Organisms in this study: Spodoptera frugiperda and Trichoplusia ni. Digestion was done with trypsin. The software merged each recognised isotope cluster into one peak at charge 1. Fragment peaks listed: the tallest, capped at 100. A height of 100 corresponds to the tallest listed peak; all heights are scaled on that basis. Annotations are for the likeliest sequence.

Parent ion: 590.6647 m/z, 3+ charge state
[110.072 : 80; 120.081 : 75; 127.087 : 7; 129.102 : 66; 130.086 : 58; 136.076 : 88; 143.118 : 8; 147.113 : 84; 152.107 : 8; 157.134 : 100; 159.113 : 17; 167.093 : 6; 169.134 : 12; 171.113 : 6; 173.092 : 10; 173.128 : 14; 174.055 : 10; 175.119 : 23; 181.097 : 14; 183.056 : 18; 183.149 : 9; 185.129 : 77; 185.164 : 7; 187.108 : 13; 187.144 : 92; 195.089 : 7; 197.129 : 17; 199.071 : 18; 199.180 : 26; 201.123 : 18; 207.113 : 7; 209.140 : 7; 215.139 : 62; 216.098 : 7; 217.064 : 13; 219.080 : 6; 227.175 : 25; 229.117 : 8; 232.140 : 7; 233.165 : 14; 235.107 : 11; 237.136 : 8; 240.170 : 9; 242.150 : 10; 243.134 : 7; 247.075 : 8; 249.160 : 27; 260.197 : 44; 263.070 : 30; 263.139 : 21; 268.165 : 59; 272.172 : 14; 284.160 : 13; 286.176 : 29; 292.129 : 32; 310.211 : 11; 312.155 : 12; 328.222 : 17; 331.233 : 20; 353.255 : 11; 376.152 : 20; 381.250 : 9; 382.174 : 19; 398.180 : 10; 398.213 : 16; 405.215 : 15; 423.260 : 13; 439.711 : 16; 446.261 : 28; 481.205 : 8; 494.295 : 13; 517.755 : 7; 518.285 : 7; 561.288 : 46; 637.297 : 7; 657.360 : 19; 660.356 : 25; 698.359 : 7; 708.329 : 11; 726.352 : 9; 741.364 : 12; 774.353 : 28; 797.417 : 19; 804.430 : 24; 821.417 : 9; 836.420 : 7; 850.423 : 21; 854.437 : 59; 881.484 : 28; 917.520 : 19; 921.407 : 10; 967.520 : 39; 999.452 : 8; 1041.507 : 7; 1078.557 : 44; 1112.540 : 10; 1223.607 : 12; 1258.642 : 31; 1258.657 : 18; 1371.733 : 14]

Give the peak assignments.
147.11 [y1] | 260.20 [y2] | 331.23 [y3] | 446.26 [y4] | 561.29 [y5] | 660.36 [y6] | 797.42 [y7] | 854.44 [y8] | 967.52 [y9] | 1258.64 [y11] | 1371.73 [y12] | 185.13 [b2] | 286.18 [b3] | 129.10 [y1-H2O] | 130.09 [y1-NH3] | 836.42 [y8-H2O] | 1078.56 [y10-NH3] | 268.17 [b3-H2O] | 381.25 [b4-H2O] | 157.13 [a2] | 143.12 [internal LG-CO] | 167.09 [internal GH-CO] | 171.11 [internal LG] | 173.09 [internal AT] | 187.14 [internal TL-CO] | 195.09 [internal GH] | 197.13 [internal TL-H2O] | 199.18 [internal LL-CO] | 209.14 [internal HV-CO] | 215.14 [internal TL] | 227.18 [internal LL] | 237.14 [internal HV] | 242.15 [internal QL] | 292.13 [internal YQ] | 310.21 [internal TLL-H2O] | 328.22 [internal TLL] | 405.22 [internal LYQ] | 110.07 [imm H] | 136.08 [imm Y]

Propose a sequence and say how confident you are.
LATLLYQLGHVN[Deamidated]DALK, firm, 99%